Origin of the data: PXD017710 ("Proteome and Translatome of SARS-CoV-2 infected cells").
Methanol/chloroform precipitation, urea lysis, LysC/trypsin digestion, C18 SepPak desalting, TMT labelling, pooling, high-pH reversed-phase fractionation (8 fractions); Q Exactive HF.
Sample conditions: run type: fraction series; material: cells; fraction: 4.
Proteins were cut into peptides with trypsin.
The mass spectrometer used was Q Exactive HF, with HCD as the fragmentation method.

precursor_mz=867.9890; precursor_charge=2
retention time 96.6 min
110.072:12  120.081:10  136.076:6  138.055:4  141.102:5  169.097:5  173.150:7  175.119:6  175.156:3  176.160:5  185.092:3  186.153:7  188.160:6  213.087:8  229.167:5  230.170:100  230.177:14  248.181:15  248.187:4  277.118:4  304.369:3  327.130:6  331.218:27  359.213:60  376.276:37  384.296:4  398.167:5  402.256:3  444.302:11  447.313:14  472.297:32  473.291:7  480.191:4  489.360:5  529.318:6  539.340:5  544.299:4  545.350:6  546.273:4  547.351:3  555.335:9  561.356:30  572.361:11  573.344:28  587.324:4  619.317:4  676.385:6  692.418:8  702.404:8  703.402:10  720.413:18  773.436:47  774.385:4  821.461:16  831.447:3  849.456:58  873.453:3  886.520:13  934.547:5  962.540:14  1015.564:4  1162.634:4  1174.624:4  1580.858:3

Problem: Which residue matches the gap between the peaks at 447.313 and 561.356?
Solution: The gap amounts to 114.043; the matching residue is asparagine (N) at residue mass 114.043.

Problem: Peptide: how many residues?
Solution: 11 residues in total.

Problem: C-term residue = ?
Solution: Lysine, K.

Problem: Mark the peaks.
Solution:
120.08,F immonium
185.09,PD-CO internal
213.09,PD internal
230.17,intact tag
277.12,FE internal
327.13,PDN internal
331.22,a1
359.21,b1
376.28,y1
398.17,PDNA internal
444.30,a2
447.31,y2
472.30,b2
545.35,a3
555.34,b3-H2O
561.36,y3
573.34,b3
676.39,y4
692.42,a4
702.40,b4-H2O
720.41,b4
773.44,y5
821.46,a5
831.45,b5-H2O
849.46,b5
886.52,y6
934.55,a6
962.54,b6
1015.56,y7
1162.63,y8
1174.62,b8

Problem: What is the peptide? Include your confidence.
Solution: [TMT6plex]-EITFELPDNAK[TMT6plex], 90%; [TMT6plex]-ELTFELPDNAK[TMT6plex], 10%
Mass alone cannot separate the I and L versions.

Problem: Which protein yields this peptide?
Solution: Transmembrane emp24 domain-containing protein 7 (TMED7, Q9Y3B3), residues 36 to 46 (not unique: other genes encoding it, 2).

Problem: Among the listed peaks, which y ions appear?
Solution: y1, y2, y3, y4, y5, y6, y7 and y8.

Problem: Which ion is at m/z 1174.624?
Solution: m/z 1174.624 is b8: the first 8 residues (EITFELPD), charge 1+.

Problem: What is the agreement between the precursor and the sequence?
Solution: The calculated value is m/z 867.9875, and the resulting error is +1.7 ppm.